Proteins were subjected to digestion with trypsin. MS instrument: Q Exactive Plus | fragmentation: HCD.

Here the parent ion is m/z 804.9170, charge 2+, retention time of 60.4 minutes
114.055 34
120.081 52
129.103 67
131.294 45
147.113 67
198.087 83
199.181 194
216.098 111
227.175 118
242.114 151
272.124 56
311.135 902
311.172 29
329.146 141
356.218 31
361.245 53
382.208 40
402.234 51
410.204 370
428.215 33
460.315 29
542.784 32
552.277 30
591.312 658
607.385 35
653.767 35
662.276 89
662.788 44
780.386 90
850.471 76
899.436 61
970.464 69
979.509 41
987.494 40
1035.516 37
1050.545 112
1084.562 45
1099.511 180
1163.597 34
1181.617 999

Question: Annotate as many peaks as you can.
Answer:
m/z 114.06: b1+
m/z 129.10: y1-H2O+
m/z 147.11: y1+
m/z 198.09: QS-H2O internal
m/z 216.10: QS internal
m/z 242.11: b2+
m/z 311.14: b3-H2O+
m/z 329.15: b3+
m/z 402.23: y4+
m/z 410.20: b4-H2O+
m/z 428.22: b4+
m/z 542.78: y11++
m/z 591.31: y12++
m/z 1084.56: y11+
m/z 1163.60: y12-H2O+
m/z 1181.62: y12+

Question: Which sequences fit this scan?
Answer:
  (ac)-AQSVPPGDIATQPGTK (0.99)

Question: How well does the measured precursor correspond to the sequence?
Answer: The calculated m/z is 804.9150, so the error is +2.5 ppm.

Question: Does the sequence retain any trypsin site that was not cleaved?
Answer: None.

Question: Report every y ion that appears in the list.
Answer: y1, y4, y11 and y12.